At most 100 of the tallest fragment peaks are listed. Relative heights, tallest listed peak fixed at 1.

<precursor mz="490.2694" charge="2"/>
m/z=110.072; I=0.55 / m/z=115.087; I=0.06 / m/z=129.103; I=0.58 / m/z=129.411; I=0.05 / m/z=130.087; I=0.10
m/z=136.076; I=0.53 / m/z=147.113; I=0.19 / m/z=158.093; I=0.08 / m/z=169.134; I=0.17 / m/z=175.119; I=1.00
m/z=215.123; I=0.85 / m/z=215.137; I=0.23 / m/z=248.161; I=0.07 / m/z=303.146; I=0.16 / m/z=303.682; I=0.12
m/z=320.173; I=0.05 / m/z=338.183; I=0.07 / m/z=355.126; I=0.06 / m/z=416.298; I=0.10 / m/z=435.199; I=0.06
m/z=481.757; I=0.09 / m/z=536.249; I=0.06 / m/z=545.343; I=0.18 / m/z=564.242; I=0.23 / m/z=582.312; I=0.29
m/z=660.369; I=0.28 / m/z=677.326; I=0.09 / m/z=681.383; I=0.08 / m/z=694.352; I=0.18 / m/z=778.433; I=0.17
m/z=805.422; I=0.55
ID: YRDELKR
Certainty: high
PTMs: none
Formula: C42H70N14O13
Precursor error: -0.4 ppm
Matched intensity: 47%
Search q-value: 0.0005
Observed mass: 978.524 Da
Stretches of unproven order: Y1-R2
Fragment ions: 175.119 is y(1) +R, 416.298 is y(3) +LK, 545.343 is y(4) +E, 660.369 is y(5) +D, 320.173 is b(2) +YR, 435.199 is b(3) +D, 564.242 is b(4) +E, 677.326 is b(5) +L, 805.422 is b(6) +K, 158.093 is y(1)-NH3, 303.146 is b(2)-NH3, 536.249 is a(4), 481.757 is precursor-NH3^2+, 136.076 is imm(Y)

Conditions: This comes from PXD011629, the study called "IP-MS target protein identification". The protein sample was treated with trypsin for digestion. Fragmentation by HCD.